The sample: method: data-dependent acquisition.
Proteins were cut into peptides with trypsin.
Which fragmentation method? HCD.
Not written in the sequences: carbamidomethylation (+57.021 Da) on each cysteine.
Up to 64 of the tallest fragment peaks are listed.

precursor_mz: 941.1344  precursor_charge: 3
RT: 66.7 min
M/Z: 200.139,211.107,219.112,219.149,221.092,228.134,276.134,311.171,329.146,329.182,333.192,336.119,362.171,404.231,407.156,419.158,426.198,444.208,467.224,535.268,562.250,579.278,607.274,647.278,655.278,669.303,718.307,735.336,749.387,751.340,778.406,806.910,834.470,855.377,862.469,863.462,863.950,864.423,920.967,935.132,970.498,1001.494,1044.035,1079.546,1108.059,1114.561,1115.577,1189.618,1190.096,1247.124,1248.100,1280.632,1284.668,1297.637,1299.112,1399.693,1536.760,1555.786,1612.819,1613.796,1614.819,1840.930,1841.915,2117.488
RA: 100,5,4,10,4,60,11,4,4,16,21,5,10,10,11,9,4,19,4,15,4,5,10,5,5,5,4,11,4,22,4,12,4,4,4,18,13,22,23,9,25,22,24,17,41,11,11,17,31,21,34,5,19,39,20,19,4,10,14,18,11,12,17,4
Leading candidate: NLTDYGAFVDLGGVDGLLHITDMAWK - almost certain, 99%
Modified residues: none
Share of listed intensity explained: 78%
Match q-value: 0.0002
Assignments: 333.192 (y(2)); 404.231 (y(3)); 535.268 (y(4)); 751.340 (y(6)); 864.423 (y(7)); 1001.494 (y(8)); 1114.561 (y(9)); 1284.668 (y(11)); 1399.693 (y(12)); 1555.786 (y(14)); 778.406 (y(14)^2); 1612.819 (y(15)); 806.910 (y(15)^2); 863.462 (y(16)^2); 1840.930 (y(17)); 920.967 (y(17)^2); 970.498 (y(18)^2); 1044.035 (y(19)^2); 1079.546 (y(20)^2); 1108.059 (y(21)^2); 1189.618 (y(22)^2); 1247.124 (y(23)^2); 1297.637 (y(24)^2); 228.134 (b(2)); 329.182 (b(3)); 444.208 (b(4)); 607.274 (b(5)); 735.336 (b(7)); 211.107 (b(2)-NH3); 311.171 (b(3)-H2O); 426.198 (b(4)-H2O); 647.278 (b(6)-NH3); 718.307 (b(7)-NH3); 200.139 (a(2)); 579.278 (a(5)); 935.132 (prec-H2O^3); 219.112 (internal AF); 221.092 (internal YG); 276.134 (internal GAF); 329.146 (internal GGVD); 336.119 (internal DYG); 362.171 (internal FVD); 407.156 (internal DYGA); 419.158 (internal TDMA); 467.224 (internal HITD)